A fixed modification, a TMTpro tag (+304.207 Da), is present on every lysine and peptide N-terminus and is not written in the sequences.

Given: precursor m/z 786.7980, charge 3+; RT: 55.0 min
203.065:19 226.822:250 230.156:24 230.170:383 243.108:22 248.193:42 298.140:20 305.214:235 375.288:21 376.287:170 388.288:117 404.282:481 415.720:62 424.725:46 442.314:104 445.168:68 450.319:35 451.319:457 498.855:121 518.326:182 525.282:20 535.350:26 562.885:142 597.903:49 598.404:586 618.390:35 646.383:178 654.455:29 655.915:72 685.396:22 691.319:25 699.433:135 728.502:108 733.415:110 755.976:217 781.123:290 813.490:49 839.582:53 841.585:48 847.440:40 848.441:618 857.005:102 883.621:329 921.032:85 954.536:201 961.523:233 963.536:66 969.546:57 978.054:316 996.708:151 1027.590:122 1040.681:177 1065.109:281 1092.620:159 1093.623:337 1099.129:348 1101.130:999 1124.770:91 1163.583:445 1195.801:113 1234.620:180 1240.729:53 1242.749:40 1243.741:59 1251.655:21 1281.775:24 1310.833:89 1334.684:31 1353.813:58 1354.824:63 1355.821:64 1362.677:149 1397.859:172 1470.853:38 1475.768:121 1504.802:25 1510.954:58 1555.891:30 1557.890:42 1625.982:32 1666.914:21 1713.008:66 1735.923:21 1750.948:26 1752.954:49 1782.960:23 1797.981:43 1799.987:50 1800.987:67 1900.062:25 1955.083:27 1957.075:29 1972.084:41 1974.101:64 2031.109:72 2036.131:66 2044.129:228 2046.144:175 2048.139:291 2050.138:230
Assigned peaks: y1 +K at 451.319; y2 +K at 883.621; y2^2 at 442.314; y3 +I at 996.708; y3^2 at 498.855; y4 +Q at 1124.770; y4^2 at 562.885; y5 +A at 1195.801; y5^2 at 598.404; y6 +D at 1310.833; y6^2 at 655.915; y7 +S at 1397.859; y7^2 at 699.433; y8 +I at 1510.954; y8^2 at 755.976; y9 +D at 1625.982; y9^2 at 813.490; y10 +S at 1713.008; y10^2 at 857.005; y11^2 +Q at 921.032; y12^2 +N at 978.054; b1 +V at 404.282; b2 +N at 518.326; b3 +Q at 646.383; b4 +S at 733.415; b5 +D at 848.441; b6 +I at 961.523; b8 +SD at 1163.583; b9 +A at 1234.620; b10 +Q at 1362.677; b11 +I at 1475.768; b12^2 +K at 954.536; y12-NH3^2 at 969.546; a1 at 376.287; a3 at 618.390; a10 at 1334.684; parent-NH3^3 at 781.123; int SD at 203.065; int NQ at 243.108; int NQSD at 445.168; intact tag at 305.214
Proposed peptide: VNQSDISDAQIKK
Probability correct: 0.99
Modifications: only the fixed ones
Formula: C84[13C]21H179N21[15N]6O32
Precursor error: -0.6 ppm
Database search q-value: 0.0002
Measured neutral mass: 2357.372 Da

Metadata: Protein digestion was performed with trypsin. Source instrument: Orbitrap Fusion Lumos.